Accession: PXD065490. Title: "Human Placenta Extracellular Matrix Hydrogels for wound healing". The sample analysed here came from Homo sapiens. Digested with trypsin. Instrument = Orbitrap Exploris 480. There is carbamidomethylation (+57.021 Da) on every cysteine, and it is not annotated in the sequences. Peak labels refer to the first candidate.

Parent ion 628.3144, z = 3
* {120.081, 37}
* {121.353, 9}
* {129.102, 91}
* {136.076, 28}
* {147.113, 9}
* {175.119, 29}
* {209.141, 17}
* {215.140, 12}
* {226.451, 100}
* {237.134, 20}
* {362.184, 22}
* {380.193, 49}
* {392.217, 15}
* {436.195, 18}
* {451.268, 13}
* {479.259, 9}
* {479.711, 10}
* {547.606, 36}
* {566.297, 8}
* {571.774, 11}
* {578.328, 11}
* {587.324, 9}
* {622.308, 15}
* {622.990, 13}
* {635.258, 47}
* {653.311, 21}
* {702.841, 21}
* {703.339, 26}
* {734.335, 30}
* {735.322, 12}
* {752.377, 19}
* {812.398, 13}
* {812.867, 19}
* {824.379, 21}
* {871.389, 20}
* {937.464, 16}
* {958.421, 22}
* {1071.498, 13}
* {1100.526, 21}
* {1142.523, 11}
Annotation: 136.076 is Y immonium, 175.119 is y1, 209.141 is internal HV-CO, 215.140 is a2, 237.134 is internal HV, 362.184 is b3-H2O, 380.193 is b3, 436.195 is y7²⁺, 451.268 is a4, 479.259 is b4, 479.711 is y8²⁺, 547.606 is y14³⁺, 566.297 is b10-H2O²⁺, 571.774 is y10²⁺, 578.328 is b5, 622.308 is precursor-H2O³⁺, 635.258 is y5, 653.311 is y11²⁺, 702.841 is y12²⁺, 703.339 is y12²⁺ iso1, 734.335 is y6, 752.377 is y13²⁺, 812.398 is y14-NH3²⁺, 871.389 is y7, 958.421 is y8, 1071.498 is y9, 1142.523 is y10
Top candidate: ELHVVYALSHVCGQDR (confident, 99%)
Chemical formula: C81H127N25O25S; Error: +3.1 ppm; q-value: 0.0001; Source protein: Ras GTPase-activating protein 1 (RASA1, P20936); Species: Homo sapiens; Order not shown by the fragments: E1-L2, C12-D15